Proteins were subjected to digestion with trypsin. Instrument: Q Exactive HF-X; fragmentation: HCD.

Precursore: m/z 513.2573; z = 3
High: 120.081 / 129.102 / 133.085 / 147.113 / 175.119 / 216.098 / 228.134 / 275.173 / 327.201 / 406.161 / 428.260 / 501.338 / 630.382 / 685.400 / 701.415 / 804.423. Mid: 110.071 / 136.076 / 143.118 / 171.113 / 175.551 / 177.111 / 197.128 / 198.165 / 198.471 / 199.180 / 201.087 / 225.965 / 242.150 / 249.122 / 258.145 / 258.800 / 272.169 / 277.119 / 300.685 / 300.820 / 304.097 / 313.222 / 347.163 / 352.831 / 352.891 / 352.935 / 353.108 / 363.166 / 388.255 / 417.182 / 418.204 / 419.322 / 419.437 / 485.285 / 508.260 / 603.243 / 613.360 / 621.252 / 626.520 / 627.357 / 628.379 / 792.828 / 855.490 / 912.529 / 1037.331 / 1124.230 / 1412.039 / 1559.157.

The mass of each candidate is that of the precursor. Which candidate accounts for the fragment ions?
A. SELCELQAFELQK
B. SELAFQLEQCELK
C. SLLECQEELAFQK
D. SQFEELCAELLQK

D
Looking at matched b and y ions, we get 3 for A, 1 for B, 2 for C and 10 for D.

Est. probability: 0.99
Peak assignments: immonium F 120.081, b2 216.098, y1-H2O 129.102, y7 804.423, y6 701.415, y4 501.338, y1 147.113, y5 630.382, int. FEE 406.161, y2 275.173, y2-NH3 258.145, b5 621.252, y3 388.255, int. ELCA 417.182, b5-H2O 603.243, b3 363.166, int. CAE 304.097, y5-NH3 613.360